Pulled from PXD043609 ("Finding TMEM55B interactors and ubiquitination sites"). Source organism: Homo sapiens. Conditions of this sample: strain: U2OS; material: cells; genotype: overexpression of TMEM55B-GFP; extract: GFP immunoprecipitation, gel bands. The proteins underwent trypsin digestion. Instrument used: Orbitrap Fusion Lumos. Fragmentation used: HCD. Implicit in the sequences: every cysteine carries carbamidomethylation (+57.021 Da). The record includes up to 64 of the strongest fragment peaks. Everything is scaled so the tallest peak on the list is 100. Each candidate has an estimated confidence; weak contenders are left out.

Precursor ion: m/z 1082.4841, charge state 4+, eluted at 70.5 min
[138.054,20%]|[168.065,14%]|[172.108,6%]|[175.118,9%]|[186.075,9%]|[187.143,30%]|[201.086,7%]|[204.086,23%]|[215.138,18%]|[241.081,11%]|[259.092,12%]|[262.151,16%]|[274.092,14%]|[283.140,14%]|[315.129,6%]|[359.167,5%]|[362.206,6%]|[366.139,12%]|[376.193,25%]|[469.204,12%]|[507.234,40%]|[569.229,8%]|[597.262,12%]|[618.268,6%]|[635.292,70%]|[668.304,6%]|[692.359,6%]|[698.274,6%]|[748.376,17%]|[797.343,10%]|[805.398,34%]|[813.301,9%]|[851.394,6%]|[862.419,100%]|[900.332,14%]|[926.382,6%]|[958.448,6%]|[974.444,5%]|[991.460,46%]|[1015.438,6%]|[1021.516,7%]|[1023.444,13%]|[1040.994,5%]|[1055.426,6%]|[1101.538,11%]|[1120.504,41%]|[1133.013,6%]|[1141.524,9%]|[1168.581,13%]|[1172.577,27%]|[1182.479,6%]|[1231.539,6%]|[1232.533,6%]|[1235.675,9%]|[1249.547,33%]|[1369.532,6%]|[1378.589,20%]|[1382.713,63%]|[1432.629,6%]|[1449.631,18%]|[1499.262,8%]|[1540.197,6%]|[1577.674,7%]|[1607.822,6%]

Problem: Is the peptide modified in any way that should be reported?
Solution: None to report.

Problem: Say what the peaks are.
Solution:
mz,ion
175.118,y1+
262.151,y2+
376.193,y3+
507.234,y4+
635.292,y5+
748.376,y6+
805.398,y7+
862.419,y8+
991.460,y9+
1120.504,y10+
1249.547,y11+
1378.589,y12+
1449.631,y13+
1577.674,y14+
1023.444,y19++
215.138,b2+
362.206,b3+
851.394,b7+
1101.538,b9+
1172.577,b10+
1382.713,b12+
1607.822,b14+
1141.524,b21++
359.167,y3-NH3+
618.268,y5-NH3+
1231.539,y11-H2O+
1133.013,b21-NH3++
187.143,a2+
201.086,int AE
241.081,int EE-H2O
259.092,int EE
283.140,int PQG
315.129,int QGE
469.204,int PGQGE
569.229,int PQGDGN
597.262,int PGQGEQ
1232.533,y11-H2O+ 13C

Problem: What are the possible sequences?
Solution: TLFCTEVLHAPLPQGDGNEDSPGQGEQAEEEEGGIQMNSR - confident, 99%

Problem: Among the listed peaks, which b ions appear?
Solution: b2, b3, b7, b9, b10, b12, b14 and b21.